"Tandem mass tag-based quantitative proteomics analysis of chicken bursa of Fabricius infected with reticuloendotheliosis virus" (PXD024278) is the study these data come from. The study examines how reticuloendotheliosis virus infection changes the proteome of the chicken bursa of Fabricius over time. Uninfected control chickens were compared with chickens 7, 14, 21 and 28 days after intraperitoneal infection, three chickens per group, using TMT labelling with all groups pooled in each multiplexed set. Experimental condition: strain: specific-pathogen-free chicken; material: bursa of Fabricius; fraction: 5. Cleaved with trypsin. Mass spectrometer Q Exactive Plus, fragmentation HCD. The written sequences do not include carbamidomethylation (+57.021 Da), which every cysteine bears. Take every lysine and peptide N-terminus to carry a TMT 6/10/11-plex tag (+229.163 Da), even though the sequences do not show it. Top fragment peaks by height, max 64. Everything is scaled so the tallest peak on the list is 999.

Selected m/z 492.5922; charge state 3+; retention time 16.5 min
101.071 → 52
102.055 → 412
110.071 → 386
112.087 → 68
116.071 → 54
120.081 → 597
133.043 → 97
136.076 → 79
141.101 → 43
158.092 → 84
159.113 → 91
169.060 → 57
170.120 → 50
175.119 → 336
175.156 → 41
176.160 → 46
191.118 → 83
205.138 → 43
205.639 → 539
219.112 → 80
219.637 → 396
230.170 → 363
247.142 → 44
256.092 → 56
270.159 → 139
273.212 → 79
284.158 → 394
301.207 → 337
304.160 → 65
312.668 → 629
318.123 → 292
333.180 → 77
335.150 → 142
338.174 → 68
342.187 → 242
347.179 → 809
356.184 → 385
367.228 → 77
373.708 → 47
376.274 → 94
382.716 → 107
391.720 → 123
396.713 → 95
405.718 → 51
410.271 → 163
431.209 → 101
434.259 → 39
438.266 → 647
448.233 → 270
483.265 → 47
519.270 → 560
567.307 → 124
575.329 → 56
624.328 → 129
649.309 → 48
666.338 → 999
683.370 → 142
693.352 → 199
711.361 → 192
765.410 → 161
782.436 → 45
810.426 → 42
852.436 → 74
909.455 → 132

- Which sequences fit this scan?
  AHEGSVFALCR
Estimated confidence: 99%

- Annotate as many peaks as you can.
  666.338 y5, 347.179 b5-18^2+, 438.266 b2, 312.668 b4^2+, 120.081 Imm-F, 519.270 y4, 102.055 Imm-E, 219.637 b2^2+, 284.158 b3^2+, 110.071 Imm-H, 356.184 b5^2+, 230.170 intact tag, 301.207 b1, 175.119 y1, 318.123 y2-17, 448.233 y3, 693.352 b5-18, 711.361 b5, 410.271 a2, 765.410 y6, 683.370 a5, 335.150 y2, 909.455 y8, 624.328 b4, 567.307 b3, 431.209 y3-17, 133.043 Imm-C(cam), 396.713 b6-18^2+, 158.092 y1-17, 191.118 internal FA-28, 219.112 internal FA, 273.212 a1, 852.436 y7, 112.087 Imm-R-17, 405.718 b6^2+, 649.309 y5-17, 782.436 a6, 247.142 internal VF, 810.426 b6

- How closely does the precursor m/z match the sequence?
  The mass error is -0.4 ppm, as the calculated m/z is 492.5924.